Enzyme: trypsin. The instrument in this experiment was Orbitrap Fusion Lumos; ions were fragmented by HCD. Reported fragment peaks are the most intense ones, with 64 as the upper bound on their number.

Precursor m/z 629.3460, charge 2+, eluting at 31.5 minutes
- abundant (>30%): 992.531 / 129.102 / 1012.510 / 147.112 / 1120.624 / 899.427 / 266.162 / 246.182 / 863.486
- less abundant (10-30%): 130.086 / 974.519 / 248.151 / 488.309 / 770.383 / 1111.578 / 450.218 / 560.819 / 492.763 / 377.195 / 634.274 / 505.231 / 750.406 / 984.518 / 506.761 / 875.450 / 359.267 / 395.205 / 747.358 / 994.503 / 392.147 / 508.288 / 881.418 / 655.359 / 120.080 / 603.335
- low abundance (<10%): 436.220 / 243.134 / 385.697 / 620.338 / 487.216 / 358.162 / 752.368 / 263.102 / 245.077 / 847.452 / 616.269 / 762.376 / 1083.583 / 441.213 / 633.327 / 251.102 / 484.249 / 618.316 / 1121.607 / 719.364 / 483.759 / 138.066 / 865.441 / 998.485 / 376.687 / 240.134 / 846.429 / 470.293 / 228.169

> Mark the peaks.
147.112 = y1 +K; 246.182 = y2 +V; 359.267 = y3 +L; 488.309 = y4 +E; 603.335 = y5 +D; 750.406 = y6 +F; 863.486 = y7 +L; 992.531 = y8 +E; 1120.624 = y9 +K; 560.819 = y9 2+; 266.162 = b2 +HK; 395.205 = b3 +E; 508.288 = b4 +L; 655.359 = b5 +F; 770.383 = b6 +D; 385.697 = b6 2+; 899.427 = b7 +E; 450.218 = b7 2+; 1012.510 = b8 +L; 506.761 = b8 2+; 1111.578 = b9 +V; 129.102 = y1-H2O; 130.086 = y1-NH3; 228.169 = y2-H2O; 470.293 = y4-H2O; 974.519 = y8-H2O; 248.151 = b2-H2O; 377.195 = b3-H2O; 752.368 = b6-H2O; 376.687 = b6-H2O 2+; 881.418 = b7-H2O; 441.213 = b7-H2O 2+; 994.503 = b8-H2O; 984.518 = a8; 1083.583 = a9; 620.338 = p-H2O 2+; 243.134 = internal-EL; 245.077 = internal-DE; 263.102 = internal-FD; 358.162 = internal-DEL; 392.147 = internal-FDE; 505.231 = internal-ELFD; 120.080 = imm(F)

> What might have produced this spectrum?
HKELFDELVK
Match probability: 99%

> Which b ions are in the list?
b2, b3, b4, b5, b6, b7, b8 and b9.